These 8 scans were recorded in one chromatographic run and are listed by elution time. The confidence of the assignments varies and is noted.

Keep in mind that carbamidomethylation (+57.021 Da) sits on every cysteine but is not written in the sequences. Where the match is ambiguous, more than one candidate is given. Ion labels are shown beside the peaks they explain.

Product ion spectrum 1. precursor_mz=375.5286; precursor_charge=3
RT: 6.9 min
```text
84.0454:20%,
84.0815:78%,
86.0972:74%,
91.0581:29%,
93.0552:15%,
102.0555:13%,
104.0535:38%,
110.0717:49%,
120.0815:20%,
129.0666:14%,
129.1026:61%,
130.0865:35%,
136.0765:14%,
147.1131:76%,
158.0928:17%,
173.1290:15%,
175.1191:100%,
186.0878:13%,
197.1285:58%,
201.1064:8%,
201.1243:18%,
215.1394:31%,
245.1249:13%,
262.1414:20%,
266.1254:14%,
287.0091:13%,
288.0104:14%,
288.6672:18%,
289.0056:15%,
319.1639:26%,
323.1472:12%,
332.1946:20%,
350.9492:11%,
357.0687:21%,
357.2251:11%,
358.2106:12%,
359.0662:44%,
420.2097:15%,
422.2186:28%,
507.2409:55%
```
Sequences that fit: no reliable match

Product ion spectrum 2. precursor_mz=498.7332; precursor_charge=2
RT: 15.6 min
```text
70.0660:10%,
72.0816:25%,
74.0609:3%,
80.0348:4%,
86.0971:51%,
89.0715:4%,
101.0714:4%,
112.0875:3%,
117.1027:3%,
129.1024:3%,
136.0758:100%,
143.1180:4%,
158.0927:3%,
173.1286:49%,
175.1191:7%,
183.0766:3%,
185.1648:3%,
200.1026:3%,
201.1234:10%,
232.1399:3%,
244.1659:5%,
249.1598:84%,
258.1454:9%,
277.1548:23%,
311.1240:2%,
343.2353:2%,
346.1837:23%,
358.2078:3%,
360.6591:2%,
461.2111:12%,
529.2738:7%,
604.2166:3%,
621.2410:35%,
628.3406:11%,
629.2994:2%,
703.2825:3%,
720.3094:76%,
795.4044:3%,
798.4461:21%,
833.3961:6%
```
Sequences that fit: unidentified

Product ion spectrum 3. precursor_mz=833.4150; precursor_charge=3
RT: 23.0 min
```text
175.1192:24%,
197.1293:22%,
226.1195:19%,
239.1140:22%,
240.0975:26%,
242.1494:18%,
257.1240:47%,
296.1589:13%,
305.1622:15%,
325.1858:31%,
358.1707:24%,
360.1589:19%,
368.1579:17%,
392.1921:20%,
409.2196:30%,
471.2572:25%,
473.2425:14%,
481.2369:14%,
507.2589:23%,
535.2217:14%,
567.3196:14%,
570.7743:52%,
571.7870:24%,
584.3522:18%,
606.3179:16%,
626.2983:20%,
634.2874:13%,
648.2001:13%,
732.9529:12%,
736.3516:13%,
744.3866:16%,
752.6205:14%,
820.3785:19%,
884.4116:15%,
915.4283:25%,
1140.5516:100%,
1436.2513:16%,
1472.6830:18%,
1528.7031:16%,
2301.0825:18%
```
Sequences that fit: unassigned

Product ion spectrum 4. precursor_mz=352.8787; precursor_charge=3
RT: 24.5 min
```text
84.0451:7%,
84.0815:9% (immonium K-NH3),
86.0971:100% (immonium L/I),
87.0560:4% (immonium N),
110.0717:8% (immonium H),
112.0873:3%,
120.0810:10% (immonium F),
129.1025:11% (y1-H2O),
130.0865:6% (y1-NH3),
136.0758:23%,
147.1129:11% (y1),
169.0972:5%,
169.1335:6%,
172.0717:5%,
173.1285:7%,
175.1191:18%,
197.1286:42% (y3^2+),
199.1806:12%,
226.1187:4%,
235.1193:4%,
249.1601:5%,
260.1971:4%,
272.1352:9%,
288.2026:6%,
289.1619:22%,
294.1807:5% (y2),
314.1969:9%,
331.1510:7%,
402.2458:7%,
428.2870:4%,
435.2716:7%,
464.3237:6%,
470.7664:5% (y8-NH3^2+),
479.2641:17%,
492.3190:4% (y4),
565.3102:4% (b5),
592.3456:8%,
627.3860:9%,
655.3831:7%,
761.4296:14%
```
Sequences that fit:
#1 VLHTNVVFK (prob. 60%)

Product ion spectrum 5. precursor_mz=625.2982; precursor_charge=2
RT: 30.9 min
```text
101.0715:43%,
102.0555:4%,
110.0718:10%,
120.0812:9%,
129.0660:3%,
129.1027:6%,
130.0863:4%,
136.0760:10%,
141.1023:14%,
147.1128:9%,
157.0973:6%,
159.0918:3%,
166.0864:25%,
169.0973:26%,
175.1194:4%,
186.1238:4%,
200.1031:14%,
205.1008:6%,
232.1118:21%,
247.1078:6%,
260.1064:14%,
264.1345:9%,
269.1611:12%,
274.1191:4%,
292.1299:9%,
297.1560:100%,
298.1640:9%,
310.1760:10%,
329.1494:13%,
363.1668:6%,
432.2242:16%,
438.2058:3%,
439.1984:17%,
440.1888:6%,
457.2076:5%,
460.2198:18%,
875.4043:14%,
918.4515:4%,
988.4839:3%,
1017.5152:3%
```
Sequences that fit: unknown

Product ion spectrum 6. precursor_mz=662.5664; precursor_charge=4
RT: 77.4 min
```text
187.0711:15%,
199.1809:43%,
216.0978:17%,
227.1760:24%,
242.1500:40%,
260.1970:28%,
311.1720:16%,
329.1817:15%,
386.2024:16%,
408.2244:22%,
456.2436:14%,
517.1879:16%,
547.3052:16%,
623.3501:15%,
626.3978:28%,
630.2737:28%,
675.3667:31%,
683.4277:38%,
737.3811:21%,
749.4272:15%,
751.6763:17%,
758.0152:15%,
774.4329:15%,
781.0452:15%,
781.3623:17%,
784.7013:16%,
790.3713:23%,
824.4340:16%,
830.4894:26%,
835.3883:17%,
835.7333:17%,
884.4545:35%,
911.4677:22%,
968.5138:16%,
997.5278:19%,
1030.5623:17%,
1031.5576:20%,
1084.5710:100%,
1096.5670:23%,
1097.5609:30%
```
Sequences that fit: not identified

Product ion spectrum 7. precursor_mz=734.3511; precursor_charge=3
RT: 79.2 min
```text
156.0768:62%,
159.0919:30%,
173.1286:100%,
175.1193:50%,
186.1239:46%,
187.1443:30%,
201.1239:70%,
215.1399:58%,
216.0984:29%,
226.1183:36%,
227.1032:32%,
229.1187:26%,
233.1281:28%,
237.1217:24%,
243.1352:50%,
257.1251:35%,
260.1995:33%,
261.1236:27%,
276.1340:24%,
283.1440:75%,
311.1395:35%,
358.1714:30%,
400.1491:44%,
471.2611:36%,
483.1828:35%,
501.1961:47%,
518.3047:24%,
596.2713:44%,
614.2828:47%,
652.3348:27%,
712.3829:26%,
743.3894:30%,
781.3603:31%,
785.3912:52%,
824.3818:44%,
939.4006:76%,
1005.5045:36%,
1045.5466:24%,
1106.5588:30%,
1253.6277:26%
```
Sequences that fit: no confident match

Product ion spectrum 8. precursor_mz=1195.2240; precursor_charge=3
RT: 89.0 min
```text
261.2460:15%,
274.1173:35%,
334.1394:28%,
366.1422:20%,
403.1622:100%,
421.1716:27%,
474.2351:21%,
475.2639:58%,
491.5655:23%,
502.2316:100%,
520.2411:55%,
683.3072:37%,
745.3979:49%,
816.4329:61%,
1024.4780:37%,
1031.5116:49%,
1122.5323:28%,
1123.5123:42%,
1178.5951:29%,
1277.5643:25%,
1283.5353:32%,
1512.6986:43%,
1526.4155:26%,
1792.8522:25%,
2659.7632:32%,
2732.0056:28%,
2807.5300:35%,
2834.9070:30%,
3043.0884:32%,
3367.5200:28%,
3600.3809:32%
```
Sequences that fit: no confident match

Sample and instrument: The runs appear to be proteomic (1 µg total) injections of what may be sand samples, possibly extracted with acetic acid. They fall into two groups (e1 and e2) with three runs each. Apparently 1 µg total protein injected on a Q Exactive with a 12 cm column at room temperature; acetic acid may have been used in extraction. The sample was digested using trypsin. Fragmentation | HCD.